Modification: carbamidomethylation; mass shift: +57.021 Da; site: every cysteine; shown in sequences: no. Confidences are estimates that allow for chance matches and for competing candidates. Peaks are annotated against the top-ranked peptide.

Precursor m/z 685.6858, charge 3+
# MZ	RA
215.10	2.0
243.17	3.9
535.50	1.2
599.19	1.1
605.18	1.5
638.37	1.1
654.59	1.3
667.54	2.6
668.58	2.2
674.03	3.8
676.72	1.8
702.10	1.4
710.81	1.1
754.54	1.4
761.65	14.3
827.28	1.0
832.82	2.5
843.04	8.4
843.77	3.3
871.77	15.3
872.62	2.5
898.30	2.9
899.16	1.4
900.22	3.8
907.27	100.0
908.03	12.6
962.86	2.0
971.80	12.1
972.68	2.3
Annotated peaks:
b2 243.17
y14(2+) 761.65
y15(2+) 843.04
y16(2+) 871.77
y17(2+) 907.27
y18(2+) 971.80
Putative IDs:
1. IEAGYTQDTMAQTIGLSKK: 0.90
Formula: C88H147N23O31S | Theoretical neutral mass: 2054.0354 Da | Cleavages seen: 5 of 18 | Protein: Uncharacterized protein (NWMN_1739, A0A0H3KDJ8) | Observed mass: 2054.036 Da | Order not shown by the fragments: T6-K19

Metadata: The sample derives from Staphylococcus aureus subsp. aureus str. Newman. The sample: strain: Newman; material: cells; medium: chemically defined medium without methionine; treatment: methionine addition after methionine deprivation; dose: 10 mM methionine. Peptides were generated by digestion with trypsin. MS2 resolution: low (0.5 m/z tolerance).